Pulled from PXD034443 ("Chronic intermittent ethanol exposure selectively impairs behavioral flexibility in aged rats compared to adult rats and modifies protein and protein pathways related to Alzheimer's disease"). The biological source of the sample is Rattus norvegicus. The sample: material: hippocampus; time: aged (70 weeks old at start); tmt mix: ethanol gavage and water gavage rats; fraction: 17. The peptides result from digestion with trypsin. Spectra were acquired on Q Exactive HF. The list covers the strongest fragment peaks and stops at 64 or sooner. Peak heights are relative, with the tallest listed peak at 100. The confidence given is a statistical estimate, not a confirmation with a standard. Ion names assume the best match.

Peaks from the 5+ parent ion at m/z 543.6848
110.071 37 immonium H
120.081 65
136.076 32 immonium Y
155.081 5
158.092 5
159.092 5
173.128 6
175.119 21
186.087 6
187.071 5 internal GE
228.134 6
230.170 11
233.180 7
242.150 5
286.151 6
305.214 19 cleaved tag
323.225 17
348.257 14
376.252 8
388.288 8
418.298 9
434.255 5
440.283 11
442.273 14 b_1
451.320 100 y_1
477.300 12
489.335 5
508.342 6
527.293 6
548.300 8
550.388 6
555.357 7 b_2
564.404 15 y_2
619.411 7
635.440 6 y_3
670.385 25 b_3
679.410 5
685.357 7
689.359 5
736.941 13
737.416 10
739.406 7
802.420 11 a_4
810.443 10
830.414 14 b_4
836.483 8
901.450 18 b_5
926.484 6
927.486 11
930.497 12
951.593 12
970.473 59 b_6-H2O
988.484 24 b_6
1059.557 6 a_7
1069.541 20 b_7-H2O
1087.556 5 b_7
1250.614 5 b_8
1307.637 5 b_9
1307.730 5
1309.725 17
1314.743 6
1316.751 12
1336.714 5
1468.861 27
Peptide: [+304.2071]-HIDC[+57.0215]ASVYGNETEIGEALK[+304.2071], probability 99%
Modified residues: a TMTpro tag on the N-terminus, carbamidomethylation on C4 and a TMTpro tag on K19 | Chemical formula: C105[13C]14H190N26[15N]4O39S | Precursor mass error: -0.1 ppm | Intensity explained: 49% | Backbone bonds with an ion: 12 of 18 | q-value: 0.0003 | Protein: Aldo-keto reductase family 1 member A1 (Akr1a1, P51635) | Precursor neutral mass: 2713.388 Da | Stretches of unproven order: N10-E16